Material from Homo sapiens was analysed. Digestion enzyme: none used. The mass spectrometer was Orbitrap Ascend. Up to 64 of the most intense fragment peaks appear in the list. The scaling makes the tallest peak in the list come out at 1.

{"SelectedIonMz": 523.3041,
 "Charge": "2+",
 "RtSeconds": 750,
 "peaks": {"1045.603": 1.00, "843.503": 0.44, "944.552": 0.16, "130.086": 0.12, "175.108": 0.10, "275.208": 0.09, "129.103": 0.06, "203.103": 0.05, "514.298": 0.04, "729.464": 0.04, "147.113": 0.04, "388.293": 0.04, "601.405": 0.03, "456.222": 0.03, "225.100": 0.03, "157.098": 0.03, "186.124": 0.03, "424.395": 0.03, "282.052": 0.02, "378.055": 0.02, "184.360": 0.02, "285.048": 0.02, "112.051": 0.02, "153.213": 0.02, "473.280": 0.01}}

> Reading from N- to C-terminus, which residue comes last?
K = lysine.

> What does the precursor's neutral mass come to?
A neutral mass of 1044.594 Da follows from (m/z − 1.00728) × 2.

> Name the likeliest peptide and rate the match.
TTNQNVIKK (0.99)

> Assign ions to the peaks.
129.103: y1-H2O; 130.086: y1-NH3; 147.113: y1; 175.108: a2; 203.103: b2; 275.208: y2; 388.293: y3; 456.222: int(NQNV); 514.298: p-H2O++; 601.405: y5; 729.464: y6; 843.503: y7; 944.552: y8; 1045.603: p

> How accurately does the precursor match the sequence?
The mass error is +0.8 ppm, as the calculated m/z is 523.3037.

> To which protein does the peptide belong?
Kinesin-like protein KIF18A (KIF18A, Q8NI77), residues 59 to 67.